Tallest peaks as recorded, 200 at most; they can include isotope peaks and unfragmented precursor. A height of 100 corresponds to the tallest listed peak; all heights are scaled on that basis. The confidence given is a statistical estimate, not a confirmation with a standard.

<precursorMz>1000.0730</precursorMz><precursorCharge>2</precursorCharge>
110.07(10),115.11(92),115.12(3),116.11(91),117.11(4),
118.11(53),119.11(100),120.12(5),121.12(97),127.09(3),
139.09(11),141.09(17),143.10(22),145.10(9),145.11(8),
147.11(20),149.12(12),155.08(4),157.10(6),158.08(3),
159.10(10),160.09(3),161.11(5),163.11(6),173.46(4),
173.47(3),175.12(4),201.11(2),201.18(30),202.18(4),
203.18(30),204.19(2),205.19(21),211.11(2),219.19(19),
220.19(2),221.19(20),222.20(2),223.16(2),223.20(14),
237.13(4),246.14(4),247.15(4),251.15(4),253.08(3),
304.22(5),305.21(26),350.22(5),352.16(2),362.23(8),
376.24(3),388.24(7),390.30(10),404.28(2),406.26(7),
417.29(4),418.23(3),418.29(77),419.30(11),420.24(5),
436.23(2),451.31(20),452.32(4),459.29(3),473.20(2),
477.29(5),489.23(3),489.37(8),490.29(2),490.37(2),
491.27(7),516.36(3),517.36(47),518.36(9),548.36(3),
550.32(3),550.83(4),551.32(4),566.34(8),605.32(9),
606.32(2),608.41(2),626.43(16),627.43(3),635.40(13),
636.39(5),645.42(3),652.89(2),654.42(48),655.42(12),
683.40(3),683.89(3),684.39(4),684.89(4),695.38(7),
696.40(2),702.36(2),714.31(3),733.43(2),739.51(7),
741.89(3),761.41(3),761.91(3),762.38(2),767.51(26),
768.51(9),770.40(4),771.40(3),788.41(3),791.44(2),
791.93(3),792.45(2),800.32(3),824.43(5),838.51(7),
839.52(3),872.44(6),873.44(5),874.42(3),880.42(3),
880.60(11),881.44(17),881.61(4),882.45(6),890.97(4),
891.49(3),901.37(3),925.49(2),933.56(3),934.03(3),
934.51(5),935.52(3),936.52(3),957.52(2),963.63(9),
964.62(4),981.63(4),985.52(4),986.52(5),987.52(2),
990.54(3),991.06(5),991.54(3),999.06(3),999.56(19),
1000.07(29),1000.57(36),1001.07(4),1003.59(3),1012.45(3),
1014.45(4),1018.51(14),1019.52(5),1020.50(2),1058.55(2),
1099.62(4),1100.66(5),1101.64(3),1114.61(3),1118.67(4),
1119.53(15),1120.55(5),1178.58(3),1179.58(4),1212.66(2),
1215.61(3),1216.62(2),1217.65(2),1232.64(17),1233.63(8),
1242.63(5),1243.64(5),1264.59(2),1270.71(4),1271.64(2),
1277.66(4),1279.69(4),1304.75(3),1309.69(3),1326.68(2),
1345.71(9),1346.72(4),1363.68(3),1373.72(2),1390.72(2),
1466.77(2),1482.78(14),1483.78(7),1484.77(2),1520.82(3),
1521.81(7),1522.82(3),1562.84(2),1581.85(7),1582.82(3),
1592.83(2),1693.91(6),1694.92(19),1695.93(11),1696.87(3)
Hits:
1. [+304.2054]-LVHIITHGEEK[+304.2054]D	99%
Monoisotopic mass: 1998.1359 Da
Precursor error: -2.3 ppm
Matched intensity: 56%
Backbone bonds with an ion: 11 of 11
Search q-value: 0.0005
Measured neutral mass: 1998.131 Da
Specificity: one end was not made by the enzyme
Labelled peaks:
566.34 → y2
695.38 → y3
824.43 → y4
881.44 → y5
1018.51 → y6
1119.53 → y7
1232.64 → y8
1345.71 → y9
1482.78 → y10
741.89 → y10++
1581.85 → y11
791.44 → y11++
418.29 → b1
517.36 → b2
654.42 → b3
767.51 → b4
880.60 → b5
981.63 → b6
1304.75 → b9
652.89 → b9++
933.56 → b11++
1215.61 → y8-NH3
963.63 → b6-H2O
390.30 → a1
489.37 → a2
626.43 → a3
739.51 → a4
991.06 → parent-H2O++
1000.07 → parent++
350.22 → int VHI
110.07 → immonium H
115.11 → tag reporter
115.12 → tag reporter
116.11 → tag reporter
117.11 → tag reporter
118.11 → tag reporter
119.11 → tag reporter
120.12 → tag reporter
121.12 → tag reporter
419.30 → b1 isotope
490.37 → a2 isotope
518.36 → b2 isotope
627.43 → a3 isotope
655.42 → b3 isotope
768.51 → b4 isotope
882.45 → y5 isotope
1000.57 → parent++ isotope
1001.07 → parent++ 2nd isotope
1019.52 → y6 isotope
1120.55 → y7 isotope
1216.62 → y8-NH3 isotope
1346.72 → y9 isotope
1483.78 → y10 isotope
1484.77 → y10 2nd isotope

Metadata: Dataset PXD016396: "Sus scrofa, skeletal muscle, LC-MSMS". Sample from Sus scrofa domesticus. Sample conditions: run type: fraction series; strain: Duroc x Landrace x Large White crossbred; material: longissimus dorsi skeletal muscle; multiplexed diets: control (1.31% lysine), lysine deficiency (0.83% lysine), lysine rescue, pooled reference; fraction: 12. The peptides result from digestion with trypsin. Spectra from Orbitrap Fusion, fragmentation method HCD.